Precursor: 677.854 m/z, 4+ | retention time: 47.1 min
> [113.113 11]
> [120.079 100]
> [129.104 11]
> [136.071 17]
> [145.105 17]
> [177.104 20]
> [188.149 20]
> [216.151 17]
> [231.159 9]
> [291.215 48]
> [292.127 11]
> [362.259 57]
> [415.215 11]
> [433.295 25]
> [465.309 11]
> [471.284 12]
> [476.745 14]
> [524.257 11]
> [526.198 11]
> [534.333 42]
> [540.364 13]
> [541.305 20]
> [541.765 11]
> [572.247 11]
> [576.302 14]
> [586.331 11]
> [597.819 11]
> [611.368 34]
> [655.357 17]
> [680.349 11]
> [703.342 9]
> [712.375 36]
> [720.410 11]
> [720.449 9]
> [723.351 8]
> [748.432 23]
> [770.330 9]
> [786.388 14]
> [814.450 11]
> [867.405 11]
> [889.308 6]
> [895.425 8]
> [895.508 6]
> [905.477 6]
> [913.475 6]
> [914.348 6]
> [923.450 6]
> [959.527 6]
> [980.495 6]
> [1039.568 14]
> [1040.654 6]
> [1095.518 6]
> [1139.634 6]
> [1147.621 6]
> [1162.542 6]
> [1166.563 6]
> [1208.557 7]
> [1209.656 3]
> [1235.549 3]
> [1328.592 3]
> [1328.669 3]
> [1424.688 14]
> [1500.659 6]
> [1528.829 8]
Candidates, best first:
* (itraq4)-APVQAHFGELDNFVGFSDVTAAK(itraq4) - 0.85
Theoretical neutral mass: 2707.3850 Da
Intensity explained: 51%
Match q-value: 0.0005
Measured neutral mass: 2707.387 Da
Annotated peaks: [(120.079, "imm F"), (188.149, "a1+"), (216.151, "b1+"), (291.215, "y1+"), (362.259, "y2+"), (433.295, "y3+"), (534.333, "y4+"), (597.819, "b10++"), (611.368, "b5+"), (655.357, "b11++"), (703.342, "b12-H2O++"), (712.375, "b12++"), (748.432, "b6+"), (814.450, "y14++"), (895.508, "b7+"), (1039.568, "y9+")]

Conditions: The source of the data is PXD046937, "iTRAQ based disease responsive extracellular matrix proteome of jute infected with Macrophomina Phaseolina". Origin (species): Corchorus olitorius. The sample: run type: fraction series; material: seedling extracellular matrix; extract: CaCl2-extracted cell wall proteins; itraq mix: uninfected control (114), Macrophomina phaseolina infected 24 h (115), 48 h (116), 96 h (117); fraction: SCX fraction 3. Protease used: trypsin. Note that the instrument was TripleTOF 6600.